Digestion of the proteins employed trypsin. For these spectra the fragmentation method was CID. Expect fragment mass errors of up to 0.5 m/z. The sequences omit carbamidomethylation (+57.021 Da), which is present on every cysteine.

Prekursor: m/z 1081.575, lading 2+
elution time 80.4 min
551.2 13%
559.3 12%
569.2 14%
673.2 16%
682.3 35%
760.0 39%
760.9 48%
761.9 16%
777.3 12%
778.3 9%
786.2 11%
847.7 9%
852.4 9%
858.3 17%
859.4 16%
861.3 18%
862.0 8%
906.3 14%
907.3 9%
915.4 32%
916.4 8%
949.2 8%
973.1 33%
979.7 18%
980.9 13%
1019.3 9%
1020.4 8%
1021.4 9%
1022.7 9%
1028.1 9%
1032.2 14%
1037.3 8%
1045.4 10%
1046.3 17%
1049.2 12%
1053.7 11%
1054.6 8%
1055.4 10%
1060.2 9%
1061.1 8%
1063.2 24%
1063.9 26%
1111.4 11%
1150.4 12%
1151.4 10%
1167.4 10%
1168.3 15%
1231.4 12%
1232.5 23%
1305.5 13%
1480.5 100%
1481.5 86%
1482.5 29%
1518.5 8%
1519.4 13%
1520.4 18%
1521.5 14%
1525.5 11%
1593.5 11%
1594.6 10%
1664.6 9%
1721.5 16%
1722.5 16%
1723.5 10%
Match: EIGVVAIPTSVFYLNPEEGK
Assignment confidence: 90%
Formula: C100H156N22O31; Calculated mass: 2161.1307 Da; Share of listed intensity explained: 31%; Bonds covered: 7 of 19; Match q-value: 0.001; Observed mass: 2161.135 Da; Residues the ladder does not order: E1-V5, P8-F12, P16-K20
Peak identities: 551.2 -> b6-H2O, 559.3 -> y5, 569.2 -> b6, 673.2 -> y6, 682.3 -> b7, 786.2 -> y7, 852.4 -> a9, 949.2 -> y8, 1480.5 -> y13, 1481.5 -> y13 isotope, 1593.5 -> y14, 1594.6 -> y14 isotope, 1664.6 -> y15